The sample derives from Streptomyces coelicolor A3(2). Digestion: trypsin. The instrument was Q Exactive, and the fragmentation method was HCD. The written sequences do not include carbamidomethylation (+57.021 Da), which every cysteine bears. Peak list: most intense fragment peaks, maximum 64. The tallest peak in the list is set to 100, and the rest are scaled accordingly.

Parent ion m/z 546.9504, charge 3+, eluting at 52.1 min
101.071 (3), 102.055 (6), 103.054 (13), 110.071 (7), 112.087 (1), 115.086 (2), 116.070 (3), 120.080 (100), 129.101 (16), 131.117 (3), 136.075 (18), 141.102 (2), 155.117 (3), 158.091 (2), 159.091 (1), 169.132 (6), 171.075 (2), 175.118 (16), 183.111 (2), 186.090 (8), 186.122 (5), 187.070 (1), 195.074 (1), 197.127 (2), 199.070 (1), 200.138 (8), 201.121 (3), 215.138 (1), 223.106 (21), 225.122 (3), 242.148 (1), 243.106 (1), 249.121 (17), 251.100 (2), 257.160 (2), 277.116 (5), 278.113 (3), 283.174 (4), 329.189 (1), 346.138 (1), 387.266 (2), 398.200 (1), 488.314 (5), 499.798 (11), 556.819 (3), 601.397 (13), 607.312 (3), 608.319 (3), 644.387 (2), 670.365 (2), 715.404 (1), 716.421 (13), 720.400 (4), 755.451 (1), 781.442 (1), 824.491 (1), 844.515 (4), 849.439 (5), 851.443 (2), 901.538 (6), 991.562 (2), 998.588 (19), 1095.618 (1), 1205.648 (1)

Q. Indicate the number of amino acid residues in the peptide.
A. The peptide has 14 residues.

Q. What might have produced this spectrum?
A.
  FESYNPGKDLTLVR 0.99

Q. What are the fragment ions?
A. {"102.06": "imm(E)", "112.09": "imm(R-NH3)", "120.08": "imm(F)", "136.08": "imm(Y)", "158.09": "y1-NH3", "175.12": "y1", "186.12": "internal-GK", "197.13": "internal-LT-H2O", "215.14": "internal-LT", "223.11": "internal-SY-CO", "249.12": "a2", "251.10": "internal-SY", "257.16": "y2-NH3", "277.12": "b2", "278.11": "internal-YN", "283.17": "internal-PGK", "346.14": "b3-H2O", "387.27": "y3", "398.20": "internal-PGKD", "488.31": "y4", "499.80": "y9++", "556.82": "y10++", "601.40": "y5", "716.42": "y6", "844.52": "y7", "901.54": "y8", "998.59": "y9"}

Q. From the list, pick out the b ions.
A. b2.

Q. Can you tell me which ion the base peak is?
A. m/z 120.080 = imm(F); the immonium ion of phenylalanine.

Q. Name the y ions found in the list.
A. y1, y3, y4, y5, y6, y7, y8, y9 and y10.